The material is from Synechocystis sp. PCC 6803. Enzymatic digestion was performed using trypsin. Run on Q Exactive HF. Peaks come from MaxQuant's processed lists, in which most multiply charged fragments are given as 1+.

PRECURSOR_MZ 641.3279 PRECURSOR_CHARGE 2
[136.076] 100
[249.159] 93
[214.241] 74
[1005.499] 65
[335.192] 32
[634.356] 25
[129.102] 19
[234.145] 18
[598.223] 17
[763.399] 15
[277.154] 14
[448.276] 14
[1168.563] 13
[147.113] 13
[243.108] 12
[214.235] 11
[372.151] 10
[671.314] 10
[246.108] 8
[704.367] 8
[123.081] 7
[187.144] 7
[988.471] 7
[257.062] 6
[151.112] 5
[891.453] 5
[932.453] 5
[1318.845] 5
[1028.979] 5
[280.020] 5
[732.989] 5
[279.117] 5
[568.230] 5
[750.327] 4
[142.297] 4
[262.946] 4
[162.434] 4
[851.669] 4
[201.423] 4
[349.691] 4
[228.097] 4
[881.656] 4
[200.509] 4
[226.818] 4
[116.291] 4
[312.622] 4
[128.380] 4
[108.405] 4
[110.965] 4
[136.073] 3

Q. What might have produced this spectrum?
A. LYNQEWLTSK
Confidence: 99%
Close rivals: nothing close

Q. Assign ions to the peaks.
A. 129.102 y1-H2O, 136.076 imm Y, 147.113 y1, 234.145 y2, 243.108 internal-NQ, 249.159 a2, 277.154 b2, 335.192 y3, 372.151 internal-NQE, 448.276 y4, 634.356 y5, 763.399 y6, 891.453 y7, 988.471 y8-NH3, 1005.499 y8, 1168.563 y9

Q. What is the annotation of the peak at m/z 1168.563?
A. The peak at m/z 1168.563 belongs to y9, i.e. the last 9 residues (YNQEWLTSK), charge 1+.

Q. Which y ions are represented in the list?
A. y1, y2, y3, y4, y5, y6, y7, y8 and y9.